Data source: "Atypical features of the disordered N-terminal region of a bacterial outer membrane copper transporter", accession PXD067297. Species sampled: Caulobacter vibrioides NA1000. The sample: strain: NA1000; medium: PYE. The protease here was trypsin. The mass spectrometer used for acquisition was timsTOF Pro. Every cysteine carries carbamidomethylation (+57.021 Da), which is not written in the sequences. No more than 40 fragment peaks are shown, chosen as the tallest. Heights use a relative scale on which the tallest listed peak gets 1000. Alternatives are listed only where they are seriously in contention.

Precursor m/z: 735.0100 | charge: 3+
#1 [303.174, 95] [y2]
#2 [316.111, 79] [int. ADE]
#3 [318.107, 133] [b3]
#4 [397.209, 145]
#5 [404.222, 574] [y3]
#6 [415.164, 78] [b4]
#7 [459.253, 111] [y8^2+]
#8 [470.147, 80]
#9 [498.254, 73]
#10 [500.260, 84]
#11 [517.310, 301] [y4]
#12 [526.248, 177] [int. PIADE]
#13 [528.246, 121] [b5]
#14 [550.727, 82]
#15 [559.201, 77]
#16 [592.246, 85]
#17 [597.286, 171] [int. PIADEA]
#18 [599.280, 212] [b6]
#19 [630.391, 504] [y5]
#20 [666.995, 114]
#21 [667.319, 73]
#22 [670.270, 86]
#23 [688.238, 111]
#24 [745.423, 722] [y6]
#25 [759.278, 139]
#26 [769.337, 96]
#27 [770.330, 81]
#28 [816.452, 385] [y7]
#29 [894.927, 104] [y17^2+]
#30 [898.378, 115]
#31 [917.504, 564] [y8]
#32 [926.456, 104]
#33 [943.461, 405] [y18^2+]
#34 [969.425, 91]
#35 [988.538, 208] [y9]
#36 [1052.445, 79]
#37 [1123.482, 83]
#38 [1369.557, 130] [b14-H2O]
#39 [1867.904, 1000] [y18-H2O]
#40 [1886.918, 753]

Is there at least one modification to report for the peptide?
Modifications to report: none.

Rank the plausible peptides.
1. DAMPIADEAGDEATADLLTQR - near certain

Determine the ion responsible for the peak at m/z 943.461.
m/z 943.461 is assigned as y18^2+, that is, the last 18 residues (PIADEAGDEATADLLTQR), charge 2+.

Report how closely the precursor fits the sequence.
The error is -1.3 ppm, given a calculated m/z of 735.0110.